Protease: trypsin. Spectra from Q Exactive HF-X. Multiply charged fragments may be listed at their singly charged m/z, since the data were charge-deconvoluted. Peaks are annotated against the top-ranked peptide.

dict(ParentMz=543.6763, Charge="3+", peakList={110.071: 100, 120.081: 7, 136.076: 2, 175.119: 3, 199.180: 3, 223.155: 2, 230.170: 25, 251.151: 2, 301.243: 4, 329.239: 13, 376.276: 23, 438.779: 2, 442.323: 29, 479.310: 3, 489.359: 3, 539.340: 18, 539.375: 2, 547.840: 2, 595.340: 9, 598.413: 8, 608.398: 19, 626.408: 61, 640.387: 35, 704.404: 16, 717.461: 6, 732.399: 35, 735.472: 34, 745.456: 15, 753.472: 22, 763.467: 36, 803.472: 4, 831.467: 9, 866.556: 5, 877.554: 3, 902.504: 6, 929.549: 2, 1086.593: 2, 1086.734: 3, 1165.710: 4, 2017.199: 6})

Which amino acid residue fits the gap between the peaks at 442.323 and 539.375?
The difference is 97.052, which corresponds to proline (P), residue mass 97.053.

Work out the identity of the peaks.
376.28 y1
539.34 y2
640.39 y3
753.47 y4
866.56 y5
329.24 b1
442.32 b2
539.38 b3
626.41 b4
763.47 b5
438.78 b6 2+
608.40 b4-H2O
745.46 b5-H2O
301.24 a1
598.41 a4
735.47 a5
223.16 int HL-CO
251.15 int HL
110.07 imm(H)
136.08 imm(Y)
230.17 intact tag

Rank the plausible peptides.
(+229.16)-VLPSHLITYK(+229.16) [almost certain]

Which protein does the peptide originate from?
Ankyrin repeat domain-containing protein SOWAHC (SOWAHC, Q53LP3), residues 418 to 427.